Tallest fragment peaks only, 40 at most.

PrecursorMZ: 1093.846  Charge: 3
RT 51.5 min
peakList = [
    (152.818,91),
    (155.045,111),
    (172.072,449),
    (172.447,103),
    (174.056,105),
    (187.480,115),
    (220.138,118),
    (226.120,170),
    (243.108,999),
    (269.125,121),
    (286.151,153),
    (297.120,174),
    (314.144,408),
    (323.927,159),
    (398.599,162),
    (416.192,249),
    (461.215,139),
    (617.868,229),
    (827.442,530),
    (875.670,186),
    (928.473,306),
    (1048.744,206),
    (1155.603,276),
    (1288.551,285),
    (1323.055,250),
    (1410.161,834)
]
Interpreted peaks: 827.442 -> y(7), 928.473 -> y(8), 1155.603 -> y(10), 1410.161 -> y(26) 2+, 172.072 -> b(2), 243.108 -> b(3), 314.144 -> b(4), 461.215 -> b(5), 155.045 -> b(2)-NH3, 297.120 -> b(4)-NH3, 286.151 -> a(4)
Shortlist:
* GNAAFSSGDFDSAVNHFTDAINLTPTNHVLF - uncertain
Measured neutral mass: 3278.516 Da

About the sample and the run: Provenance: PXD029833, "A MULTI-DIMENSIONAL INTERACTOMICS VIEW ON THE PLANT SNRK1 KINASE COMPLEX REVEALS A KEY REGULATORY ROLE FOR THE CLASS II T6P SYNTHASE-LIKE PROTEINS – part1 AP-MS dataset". Sample species: Arabidopsis thaliana. Protease used: trypsin.